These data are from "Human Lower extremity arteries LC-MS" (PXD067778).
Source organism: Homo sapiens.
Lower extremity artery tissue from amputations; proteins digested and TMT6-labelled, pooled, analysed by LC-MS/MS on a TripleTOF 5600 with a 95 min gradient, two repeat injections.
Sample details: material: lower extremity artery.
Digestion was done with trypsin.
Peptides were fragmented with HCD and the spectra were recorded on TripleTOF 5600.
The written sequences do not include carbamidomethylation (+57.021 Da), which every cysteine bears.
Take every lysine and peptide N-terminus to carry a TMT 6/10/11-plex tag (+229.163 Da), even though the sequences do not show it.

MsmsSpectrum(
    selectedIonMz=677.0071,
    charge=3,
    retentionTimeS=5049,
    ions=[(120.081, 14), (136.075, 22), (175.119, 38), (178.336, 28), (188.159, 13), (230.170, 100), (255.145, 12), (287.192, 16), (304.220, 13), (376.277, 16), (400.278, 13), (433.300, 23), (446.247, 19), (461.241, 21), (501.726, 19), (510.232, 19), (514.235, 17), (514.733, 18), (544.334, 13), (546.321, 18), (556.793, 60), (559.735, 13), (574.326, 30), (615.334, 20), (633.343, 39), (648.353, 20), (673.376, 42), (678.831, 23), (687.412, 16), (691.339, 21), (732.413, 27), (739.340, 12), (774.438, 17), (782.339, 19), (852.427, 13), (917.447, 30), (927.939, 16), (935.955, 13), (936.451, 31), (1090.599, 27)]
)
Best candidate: GLGTDEDSLIEIICSR plus a sodium ion in place of a proton (+21.982 Da), site not determined
Certainty: 0.40
Other candidates: something unlisted - 0.60
Observed mass: 2027.999 Da
Fragment ions:
175.119  y1 +R
648.353  y5
1090.599  y9
678.831  y11^2+ +ED(na)
287.192  b1 +G
400.278  b2 +L
673.376  b5 +GTD
230.170  tag ion